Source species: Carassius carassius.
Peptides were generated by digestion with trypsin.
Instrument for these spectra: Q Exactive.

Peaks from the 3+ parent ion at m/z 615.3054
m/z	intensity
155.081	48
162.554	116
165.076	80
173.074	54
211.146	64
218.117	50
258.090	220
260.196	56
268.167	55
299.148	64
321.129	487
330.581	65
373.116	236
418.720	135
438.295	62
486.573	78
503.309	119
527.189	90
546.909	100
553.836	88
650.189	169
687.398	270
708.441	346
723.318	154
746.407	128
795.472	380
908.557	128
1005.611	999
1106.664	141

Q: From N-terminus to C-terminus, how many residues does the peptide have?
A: The peptide has 17 residues.

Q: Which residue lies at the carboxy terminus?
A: Lysine, i.e. K.

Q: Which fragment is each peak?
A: internal PG 155.08 | internal PL 211.15 | b3-H3PO4 258.09 | y2 260.20 | internal PGI 268.17 | b4-H3PO4 373.12 | y9^2 503.31 | b6-H3PO4 527.19 | y10^2 553.84 | y6 708.44 | y7 795.47 | y8 908.56 | y9 1005.61 | y10 1106.66

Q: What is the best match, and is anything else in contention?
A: S[Phospho]MGDPGITPLSPTHILK 0.99